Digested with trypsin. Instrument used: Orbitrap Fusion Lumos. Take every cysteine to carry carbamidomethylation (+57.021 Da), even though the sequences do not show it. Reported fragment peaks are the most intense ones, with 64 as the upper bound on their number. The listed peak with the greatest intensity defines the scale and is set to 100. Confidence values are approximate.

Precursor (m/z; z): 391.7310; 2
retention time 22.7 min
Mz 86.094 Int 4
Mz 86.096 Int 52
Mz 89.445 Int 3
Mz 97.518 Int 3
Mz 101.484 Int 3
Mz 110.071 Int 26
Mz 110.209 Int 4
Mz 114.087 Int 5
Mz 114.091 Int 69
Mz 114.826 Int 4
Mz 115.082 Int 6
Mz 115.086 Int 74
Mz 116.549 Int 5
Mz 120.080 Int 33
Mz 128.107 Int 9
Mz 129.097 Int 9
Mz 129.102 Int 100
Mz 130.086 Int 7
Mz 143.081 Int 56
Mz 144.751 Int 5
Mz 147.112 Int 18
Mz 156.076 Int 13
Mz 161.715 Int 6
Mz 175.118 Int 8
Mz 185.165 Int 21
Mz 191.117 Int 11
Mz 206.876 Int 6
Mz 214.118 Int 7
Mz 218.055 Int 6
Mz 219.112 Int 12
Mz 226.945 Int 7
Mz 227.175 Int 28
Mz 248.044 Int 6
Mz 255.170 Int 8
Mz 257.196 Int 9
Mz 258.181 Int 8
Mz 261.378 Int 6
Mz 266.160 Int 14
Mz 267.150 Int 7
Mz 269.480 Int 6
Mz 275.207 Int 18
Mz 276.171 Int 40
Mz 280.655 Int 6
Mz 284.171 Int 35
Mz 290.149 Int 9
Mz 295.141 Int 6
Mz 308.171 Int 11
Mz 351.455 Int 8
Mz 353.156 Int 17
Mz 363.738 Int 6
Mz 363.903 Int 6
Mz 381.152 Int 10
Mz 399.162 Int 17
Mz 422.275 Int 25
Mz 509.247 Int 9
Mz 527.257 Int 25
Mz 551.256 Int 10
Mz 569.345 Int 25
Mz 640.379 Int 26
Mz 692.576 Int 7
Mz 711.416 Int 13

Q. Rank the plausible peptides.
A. AAAFFKK
Estimated confidence: firm, 99%

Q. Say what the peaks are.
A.
129.102 y1-H2O
115.086 a2
143.081 b2
120.080 immonium F
640.379 y5
422.275 y3
569.345 y4
147.112 y1
275.207 y2
711.416 y6
257.196 y2-H2O
290.149 internal-AAF
258.181 y2-NH3
130.086 y1-NH3
214.118 b3

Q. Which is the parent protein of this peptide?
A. G:T/U mismatch-specific DNA glycosylase-like protein (Fjoh_4322, A5FBU1), residues 116 to 122.

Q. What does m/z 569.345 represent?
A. At m/z 569.345 the ion is y4, which denotes the last 4 residues (FFKK), charge 1+.

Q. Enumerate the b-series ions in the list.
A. b2 and b3.

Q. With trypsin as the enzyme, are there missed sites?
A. Cleavage did not occur after K6; the total is 1.